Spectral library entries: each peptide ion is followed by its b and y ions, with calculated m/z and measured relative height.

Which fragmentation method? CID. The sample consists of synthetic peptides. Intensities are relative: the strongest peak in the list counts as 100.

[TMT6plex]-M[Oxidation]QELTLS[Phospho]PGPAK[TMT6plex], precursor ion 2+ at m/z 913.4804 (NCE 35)
376.276, 9.00 = y1
377.206, 3.00 = b1
447.313, 1.00 = y2
489.765, 1.00 = y7++
505.264, 1.00 = b2
544.366, 5.00 = y3
601.387, 2.00 = y4
634.307, 2.00 = b3
698.440, 37.01 = y5
747.391, 2.00 = b4
848.439, 4.00 = b5
865.438, 100.00 = y6
961.523, 3.00 = b6
978.522, 1.00 = y7
1079.570, 1.00 = y8
1192.654, 1.00 = y9
1282.595, 1.00 = b9
1450.685, 2.00 = b11

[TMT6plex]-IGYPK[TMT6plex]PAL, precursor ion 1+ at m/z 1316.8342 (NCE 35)
400.276, 2.00 = b2
563.339, 12.00 = b3
657.450, 2.00 = y4
660.392, 2.00 = b4
754.502, 66.02 = y5
917.566, 9.00 = y6
974.587, 47.00 = y7
1017.650, 100.00 = b5
1114.703, 1.00 = b6
1185.740, 25.00 = b7

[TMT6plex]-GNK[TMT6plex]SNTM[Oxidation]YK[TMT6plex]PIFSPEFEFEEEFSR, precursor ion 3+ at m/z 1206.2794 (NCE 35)
864.490, 100.00 = b9++
943.416, 50.00 = y7
969.558, 50.00 = b11++
1043.092, 25.00 = b12++
1086.608, 25.00 = b13++
1124.062, 50.00 = y16++
1219.527, 25.00 = y9
1337.711, 25.00 = b17++
1445.622, 100.00 = y11
1475.767, 50.00 = b19++
1532.654, 50.00 = y12
1679.722, 50.00 = y13
1721.860, 25.00 = b23++
1889.859, 100.00 = y15

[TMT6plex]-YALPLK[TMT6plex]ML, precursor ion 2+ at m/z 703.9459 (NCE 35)
393.234, 24.00 = b1
415.772, 1.00 = y5++
464.271, 50.98 = b2
472.314, 6.00 = y6++
507.833, 1.00 = y7++
572.878, 73.00 = b6++
577.355, 71.00 = b3
620.400, 9.00 = y3
638.399, 96.00 = b7++
674.407, 8.00 = b4
733.484, 4.00 = y4
787.492, 5.00 = b5
830.537, 100.00 = y5
943.621, 22.00 = y6
1014.658, 23.00 = y7

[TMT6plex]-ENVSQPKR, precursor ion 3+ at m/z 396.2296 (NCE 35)
175.119, 39.28 = y1
200.637, 35.72 = y3++
303.214, 25.00 = y2
308.182, 25.00 = y5++
357.716, 10.71 = y6++
359.213, 10.71 = b1
400.267, 42.85 = y3
414.738, 10.71 = y7++
473.256, 100.00 = b2
506.785, 14.28 = b7++
528.325, 50.00 = y4
572.324, 89.31 = b3
615.357, 39.28 = y5
659.356, 25.00 = b4
787.415, 14.28 = b5

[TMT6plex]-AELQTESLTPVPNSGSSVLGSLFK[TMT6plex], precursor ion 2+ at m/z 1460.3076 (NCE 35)
430.250, 4.00 = b2
523.344, 5.00 = y2
543.334, 6.00 = b3
636.428, 3.00 = y3
671.393, 13.00 = b4
723.460, 4.00 = y4
772.440, 8.00 = b5
780.482, 15.00 = y5
893.566, 14.00 = y6
901.483, 29.00 = b6
988.515, 26.00 = b7
992.634, 4.00 = y7
1074.591, 2.00 = y19++
1079.666, 6.00 = y8
1101.599, 30.00 = b8
1166.698, 5.00 = y9
1202.647, 70.02 = b9
1223.720, 9.00 = y10
1299.699, 3.00 = b10
1310.752, 12.00 = y11
1398.768, 49.00 = b11
1424.795, 3.00 = y12
1521.847, 100.00 = y13
1609.864, 2.00 = b13
1620.916, 3.00 = y14
1696.896, 2.00 = b14
1717.969, 75.98 = y15
1753.917, 1.00 = b15
1819.016, 26.00 = y16
1840.949, 2.00 = b16
1932.100, 5.00 = y17

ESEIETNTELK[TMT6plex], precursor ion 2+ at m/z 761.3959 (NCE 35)
346.124, 9.23 = b3
376.276, 73.83 = y1
459.209, 10.77 = b4
489.360, 100.00 = y2
532.295, 4.61 = y7++
588.251, 18.46 = b5
588.837, 24.61 = y8++
618.402, 49.22 = y3
653.359, 15.38 = y9++
689.299, 18.46 = b6
696.875, 10.77 = y10++
719.450, 60.01 = y4
803.342, 12.30 = b7
833.493, 43.07 = y5
904.389, 20.00 = b8
934.541, 96.92 = y6
1033.432, 24.61 = b9
1063.583, 60.01 = y7
1146.516, 30.76 = b10
1176.667, 12.30 = y8

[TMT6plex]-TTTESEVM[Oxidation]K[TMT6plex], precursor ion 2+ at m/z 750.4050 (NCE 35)
331.218, 27.93 = b1
376.276, 45.58 = y1
432.266, 16.17 = b2
484.252, 7.35 = y6++
523.311, 25.00 = y2
533.313, 19.12 = b3
534.776, 5.88 = y7++
622.380, 54.39 = y3
662.356, 100.00 = b4
838.454, 45.58 = y5
878.430, 88.23 = b6
967.497, 14.71 = y6
977.499, 47.07 = b7
1068.544, 29.42 = y7
1124.534, 20.59 = b8
1169.592, 45.58 = y8

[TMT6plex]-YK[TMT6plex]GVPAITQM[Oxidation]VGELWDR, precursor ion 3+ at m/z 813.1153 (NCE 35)
404.260, 17.65 = b3++
453.794, 100.00 = b4++
476.225, 11.77 = y3
537.839, 47.07 = b6++
589.309, 23.54 = y4
594.381, 52.93 = b7++
644.905, 29.42 = b8++
682.337, 11.77 = y11++
708.934, 35.30 = b9++
718.352, 11.77 = y5
750.491, 35.30 = b2
766.382, 35.30 = y13++
775.373, 52.93 = y6
782.452, 70.61 = b10++
831.986, 11.77 = b11++
844.427, 5.88 = y15++
860.497, 11.77 = b12++
874.442, 23.54 = y7
906.581, 35.30 = b4
925.018, 23.54 = b13++
981.560, 17.65 = b14++
1021.477, 23.54 = y8
1023.056, 17.65 = y16++
1074.671, 17.65 = b6
1132.114, 52.93 = b16++
1149.536, 5.88 = y9
1187.755, 23.54 = b7
1250.583, 17.65 = y10
1363.667, 5.88 = y11
1531.757, 17.65 = y13